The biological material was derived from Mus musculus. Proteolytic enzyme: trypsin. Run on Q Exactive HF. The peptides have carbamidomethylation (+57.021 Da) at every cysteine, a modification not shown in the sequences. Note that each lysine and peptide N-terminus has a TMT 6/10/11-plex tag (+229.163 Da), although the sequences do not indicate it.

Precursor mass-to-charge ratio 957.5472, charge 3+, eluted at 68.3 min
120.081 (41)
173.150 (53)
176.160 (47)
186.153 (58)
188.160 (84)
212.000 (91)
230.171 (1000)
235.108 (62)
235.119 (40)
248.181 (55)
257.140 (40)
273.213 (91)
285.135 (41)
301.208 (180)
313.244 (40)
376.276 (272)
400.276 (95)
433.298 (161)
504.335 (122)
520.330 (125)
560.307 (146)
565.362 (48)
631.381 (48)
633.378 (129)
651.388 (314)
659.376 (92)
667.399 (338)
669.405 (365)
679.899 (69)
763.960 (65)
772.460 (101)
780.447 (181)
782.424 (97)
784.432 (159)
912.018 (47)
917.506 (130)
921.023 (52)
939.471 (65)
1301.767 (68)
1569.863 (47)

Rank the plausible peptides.
AVCVLKGDGPVQGTIHFEQK
Conf.: confident

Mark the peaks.
120.081 Imm-F, 230.171 cleaved tag, 257.140 int(HF-CO), 273.213 a1, 285.135 int(HF), 301.208 b1, 376.276 y1, 400.276 b2, 504.335 y2, 560.307 b3, 565.362 b6 2+, 631.381 a4, 633.378 y3, 651.388 b8 2+, 659.376 b4, 679.899 b9 2+, 772.460 b5, 780.447 y4, 912.018 b14-H2O 2+, 917.506 y5, 921.023 b14 2+, 1301.767 b8, 1569.863 y12

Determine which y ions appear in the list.
y1, y2, y3, y4, y5 and y12.

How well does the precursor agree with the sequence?
A theoretical m/z of 957.5437 puts the error at +3.7 ppm.